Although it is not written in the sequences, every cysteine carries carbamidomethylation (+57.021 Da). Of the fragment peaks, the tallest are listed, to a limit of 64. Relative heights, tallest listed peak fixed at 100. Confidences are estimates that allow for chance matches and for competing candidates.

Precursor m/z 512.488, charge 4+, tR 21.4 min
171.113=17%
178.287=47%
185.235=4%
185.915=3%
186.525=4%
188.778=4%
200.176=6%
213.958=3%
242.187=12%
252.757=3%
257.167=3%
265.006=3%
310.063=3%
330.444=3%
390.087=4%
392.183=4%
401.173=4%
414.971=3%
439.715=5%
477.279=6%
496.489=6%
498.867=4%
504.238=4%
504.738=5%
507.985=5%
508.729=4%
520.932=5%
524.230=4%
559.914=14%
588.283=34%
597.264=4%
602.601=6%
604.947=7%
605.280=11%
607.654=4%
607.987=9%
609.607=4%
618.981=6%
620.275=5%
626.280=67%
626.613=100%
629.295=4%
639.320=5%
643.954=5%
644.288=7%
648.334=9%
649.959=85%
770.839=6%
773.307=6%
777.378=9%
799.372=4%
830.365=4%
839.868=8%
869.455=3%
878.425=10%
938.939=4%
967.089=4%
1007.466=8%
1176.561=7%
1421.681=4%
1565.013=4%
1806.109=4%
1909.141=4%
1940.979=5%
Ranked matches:
1) VAAQHSMM[+15.9949]PAETESEKER [leaning]
2) VAAQHSM[+15.9949]MPAETESEKER [doubtful]
The doubt is over which residue is modified.
Protein's organism: Escherichia coli | Observed mass: 2045.923 Da
Fragment matches under the best match: {"b2": 171.113, "y7 2+": 439.715, "precursor-CH4SO 4+": 496.489, "y8 2+": 504.238, "precursor-H2O 4+": 507.985, "y14 3+": 559.914, "y10 2+": 588.283, "y15 3+": 602.601, "y16 3+": 626.280, "y16 3+ iso1": 626.613, "y5": 648.334, "y17 3+": 649.959, "y13 2+": 770.839, "y6": 777.378, "y14-H2O 2+": 830.365, "y7": 878.425, "y8": 1007.466}

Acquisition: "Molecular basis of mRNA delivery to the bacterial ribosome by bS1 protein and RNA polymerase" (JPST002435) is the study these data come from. Species sampled: Escherichia coli. Recorded for this sample: fraction: peptide SEC fraction 10. Proteolysis was carried out with trypsin. Fragment spectra were generated by HCD and measured on Orbitrap Fusion Lumos.